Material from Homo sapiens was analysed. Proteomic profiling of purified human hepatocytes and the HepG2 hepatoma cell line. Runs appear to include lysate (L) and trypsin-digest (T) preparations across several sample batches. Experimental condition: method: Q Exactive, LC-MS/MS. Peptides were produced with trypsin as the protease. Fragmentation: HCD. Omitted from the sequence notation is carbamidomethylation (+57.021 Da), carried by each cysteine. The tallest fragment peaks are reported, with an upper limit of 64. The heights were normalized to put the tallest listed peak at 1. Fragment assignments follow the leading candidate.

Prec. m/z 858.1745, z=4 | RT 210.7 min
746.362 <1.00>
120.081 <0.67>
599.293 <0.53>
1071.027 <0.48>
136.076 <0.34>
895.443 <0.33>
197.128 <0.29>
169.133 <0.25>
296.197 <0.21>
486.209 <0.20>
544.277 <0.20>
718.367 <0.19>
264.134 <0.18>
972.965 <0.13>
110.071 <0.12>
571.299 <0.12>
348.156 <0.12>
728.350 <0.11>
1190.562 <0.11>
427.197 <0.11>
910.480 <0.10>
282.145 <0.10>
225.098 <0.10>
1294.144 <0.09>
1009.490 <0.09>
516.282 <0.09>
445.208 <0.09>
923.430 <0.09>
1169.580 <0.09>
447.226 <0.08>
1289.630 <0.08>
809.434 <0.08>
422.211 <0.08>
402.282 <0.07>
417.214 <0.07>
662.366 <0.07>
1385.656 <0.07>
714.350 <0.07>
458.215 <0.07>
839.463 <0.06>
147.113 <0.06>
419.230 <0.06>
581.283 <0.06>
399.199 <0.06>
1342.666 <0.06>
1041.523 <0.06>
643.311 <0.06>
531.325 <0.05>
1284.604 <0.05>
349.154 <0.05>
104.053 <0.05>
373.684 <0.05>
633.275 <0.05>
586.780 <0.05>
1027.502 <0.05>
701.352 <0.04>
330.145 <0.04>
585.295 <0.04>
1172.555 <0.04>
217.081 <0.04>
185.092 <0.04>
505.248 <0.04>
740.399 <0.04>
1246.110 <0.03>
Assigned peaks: y1 147.113; y3 402.282; y4 531.325; y5 662.366; y6 809.434; y7 910.480; y8 1041.523; y9 1169.580; y9^2 585.295; y10 1284.604; y11 1385.656; y15^2 923.430; y16^2 972.965; y18^2 1071.027; y18^3 714.350; y22^2 1294.144; y23^2 1342.666; y23^3 895.443; b2 225.098; b5 486.209; b6 599.293; b7 746.362; b7^2 373.684; b8^2 422.211; b10 1027.502; b11 1190.562; b12 1289.630; b6-H2O 581.283; b7-H2O 728.350; b10-H2O 1009.490; b10-H2O^2 505.248; b11-H2O 1172.555; b11-H2O^2 586.780; a5 458.215; a6 571.299; a7 718.367; VP-CO internal 169.133; PS internal 185.092; VP internal 197.128; SE internal 217.081; PPS-H2O internal 264.134; PPS internal 282.145; VPV internal 296.197; PSY-H2O internal 330.145; PSY internal 348.156; VVMS internal 417.214; PPSY internal 445.208; PSYV internal 447.226; PPSYV internal 544.277; PVVMSE internal 643.311; M immonium 104.053; H immonium 110.071; F immonium 120.081; Y immonium 136.076
Call: HSGGFIFPPSYVPVVMSELTDQMTFMERVK
P(correct): 0.99
Monoisotopic mass: 3428.6607 Da; Bond coverage: 20 of 29